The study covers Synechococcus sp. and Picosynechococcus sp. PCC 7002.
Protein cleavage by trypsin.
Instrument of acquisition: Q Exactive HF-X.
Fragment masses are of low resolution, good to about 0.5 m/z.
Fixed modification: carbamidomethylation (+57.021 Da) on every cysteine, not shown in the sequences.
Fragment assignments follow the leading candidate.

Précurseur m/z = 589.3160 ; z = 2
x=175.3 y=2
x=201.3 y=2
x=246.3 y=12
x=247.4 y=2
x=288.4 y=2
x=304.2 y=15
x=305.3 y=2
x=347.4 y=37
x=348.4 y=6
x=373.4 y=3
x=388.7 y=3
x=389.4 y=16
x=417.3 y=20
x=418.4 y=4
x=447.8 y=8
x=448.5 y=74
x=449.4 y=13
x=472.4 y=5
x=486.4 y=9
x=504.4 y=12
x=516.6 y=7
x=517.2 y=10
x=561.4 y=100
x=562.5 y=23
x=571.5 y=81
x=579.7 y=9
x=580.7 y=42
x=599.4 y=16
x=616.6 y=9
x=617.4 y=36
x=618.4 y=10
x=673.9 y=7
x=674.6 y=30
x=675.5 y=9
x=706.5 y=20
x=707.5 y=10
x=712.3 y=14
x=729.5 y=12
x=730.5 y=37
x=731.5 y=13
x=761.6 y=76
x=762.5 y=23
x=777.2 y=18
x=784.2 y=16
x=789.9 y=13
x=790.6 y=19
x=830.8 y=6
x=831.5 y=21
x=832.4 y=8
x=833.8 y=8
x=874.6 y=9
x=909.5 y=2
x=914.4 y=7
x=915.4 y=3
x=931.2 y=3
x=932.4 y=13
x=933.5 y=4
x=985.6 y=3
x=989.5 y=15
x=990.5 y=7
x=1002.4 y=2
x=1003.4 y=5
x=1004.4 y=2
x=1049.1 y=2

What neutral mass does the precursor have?
First m/z − 1.00728, then × 2: 1176.617 Da.

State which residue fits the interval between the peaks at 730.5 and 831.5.
The gap equals 101.0 and corresponds to threonine (T), which has a residue mass of 101.0.

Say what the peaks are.
175.3: y(1)
246.3: y(2)
304.2: b(3)
347.4: y(3)
417.3: b(4)
418.4: b(4) 13C
448.5: y(4)
449.4: y(4) 13C
486.4: y(9)-H2O^2 or b(5)-H2O
504.4: b(5)
561.4: y(5)
562.5: y(5) 13C
580.7: p-H2O^2
599.4: b(6)-H2O
617.4: b(6)
618.4: b(6) 13C
674.6: y(6)
675.5: y(6) 13C
730.5: b(7)
731.5: b(7) 13C
761.6: y(7)
762.5: y(7) 13C
831.5: b(8)
832.4: b(8) 13C
874.6: y(8)
985.6: b(10)-H2O

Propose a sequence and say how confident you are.
* GMDISIITTAR - 99%

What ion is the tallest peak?
The ion observed at m/z 561.4 is y(5). It represents the last 5 residues (ITTAR), charge 1+.